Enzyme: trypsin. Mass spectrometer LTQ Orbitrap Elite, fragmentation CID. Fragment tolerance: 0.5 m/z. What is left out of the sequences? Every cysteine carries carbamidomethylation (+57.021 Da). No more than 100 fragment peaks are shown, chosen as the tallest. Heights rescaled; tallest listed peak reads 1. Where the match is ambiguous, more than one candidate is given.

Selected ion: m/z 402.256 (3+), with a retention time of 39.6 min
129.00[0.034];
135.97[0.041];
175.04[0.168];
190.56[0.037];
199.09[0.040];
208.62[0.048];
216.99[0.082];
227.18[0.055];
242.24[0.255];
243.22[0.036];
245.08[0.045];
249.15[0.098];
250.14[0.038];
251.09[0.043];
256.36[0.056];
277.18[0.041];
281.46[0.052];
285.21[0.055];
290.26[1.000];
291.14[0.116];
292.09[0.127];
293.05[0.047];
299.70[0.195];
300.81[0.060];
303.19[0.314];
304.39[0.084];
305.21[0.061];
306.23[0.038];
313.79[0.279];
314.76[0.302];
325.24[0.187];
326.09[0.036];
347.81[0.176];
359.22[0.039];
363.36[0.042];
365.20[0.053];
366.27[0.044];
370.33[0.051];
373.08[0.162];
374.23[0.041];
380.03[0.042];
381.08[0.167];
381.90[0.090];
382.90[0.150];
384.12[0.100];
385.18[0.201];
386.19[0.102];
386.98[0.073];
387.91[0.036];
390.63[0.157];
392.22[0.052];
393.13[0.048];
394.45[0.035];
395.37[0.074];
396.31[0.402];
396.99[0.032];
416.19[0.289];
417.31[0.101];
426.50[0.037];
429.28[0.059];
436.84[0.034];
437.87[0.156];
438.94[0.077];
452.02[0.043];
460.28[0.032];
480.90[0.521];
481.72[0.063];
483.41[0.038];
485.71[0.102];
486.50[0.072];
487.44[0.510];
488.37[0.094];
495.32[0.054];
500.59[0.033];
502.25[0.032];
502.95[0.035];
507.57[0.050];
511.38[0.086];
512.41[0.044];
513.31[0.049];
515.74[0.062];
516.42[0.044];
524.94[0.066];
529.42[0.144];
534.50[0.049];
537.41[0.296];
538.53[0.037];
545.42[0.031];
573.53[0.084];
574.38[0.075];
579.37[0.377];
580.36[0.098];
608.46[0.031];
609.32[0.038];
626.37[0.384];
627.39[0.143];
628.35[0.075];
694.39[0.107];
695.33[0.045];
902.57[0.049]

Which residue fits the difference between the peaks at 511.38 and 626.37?
Gap of 114.99 observed, consistent with residue mass 115.03 for aspartate (D).

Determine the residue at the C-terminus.
R (arginine).

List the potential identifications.
RKLLDYLKR, almost certain

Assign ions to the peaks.
290.26 [y4 2+]; 396.31 [parent-H2O 3+]; 626.37 [b5]; 579.37 [y4]; 303.19 [y2]; 416.19 [y3]; 313.79 [b5 2+]; 347.81 [y5 2+]; 175.04 [y1]; 627.39 [b5 iso1]; 694.39 [y5]; 417.31 [y3 iso1]; 580.36 [y4 iso1]; 511.38 [b4]; 902.57 [b7]; 695.33 [y5 iso1]; 135.97 [immonium Y]

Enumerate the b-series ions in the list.
b4, b5 and b7.

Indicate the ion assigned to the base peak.
The signal at m/z 290.26 corresponds to y4 2+, namely the last 4 residues (YLKR), charge 2+.